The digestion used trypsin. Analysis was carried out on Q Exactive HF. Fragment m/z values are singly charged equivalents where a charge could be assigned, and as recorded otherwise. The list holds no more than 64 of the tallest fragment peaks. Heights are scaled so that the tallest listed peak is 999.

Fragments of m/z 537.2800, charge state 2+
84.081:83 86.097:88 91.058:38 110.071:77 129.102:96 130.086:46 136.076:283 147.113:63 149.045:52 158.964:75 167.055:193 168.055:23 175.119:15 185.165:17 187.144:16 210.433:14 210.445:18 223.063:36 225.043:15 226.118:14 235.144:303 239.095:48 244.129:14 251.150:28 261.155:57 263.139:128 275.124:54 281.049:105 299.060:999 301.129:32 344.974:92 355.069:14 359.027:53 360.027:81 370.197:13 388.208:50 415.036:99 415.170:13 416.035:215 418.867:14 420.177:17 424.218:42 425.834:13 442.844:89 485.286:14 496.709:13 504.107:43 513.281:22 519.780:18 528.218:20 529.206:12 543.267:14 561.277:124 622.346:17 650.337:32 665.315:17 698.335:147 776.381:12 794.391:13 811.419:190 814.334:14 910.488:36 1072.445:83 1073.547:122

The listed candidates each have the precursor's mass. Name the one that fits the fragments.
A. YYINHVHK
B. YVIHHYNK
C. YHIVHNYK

It is B, YVIHHYNK.

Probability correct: 99%
Peak labels: 147.113 y1; 261.155 y2; 424.218 y3; 561.277 y4; 698.335 y5; 811.419 y6; 910.488 y7; 263.139 b2; 513.281 b4; 650.337 b5; 129.102 y1-H2O; 130.086 y1-NH3; 244.129 y2-NH3; 543.267 y4-H2O; 794.391 y6-NH3; 235.144 a2; 485.286 a4; 622.346 a5; 1073.547 precursor; 388.208 int IHH; 415.170 int HYN; 84.081 imm(K-NH3); 86.097 imm(L/I); 110.071 imm(H); 136.076 imm(Y)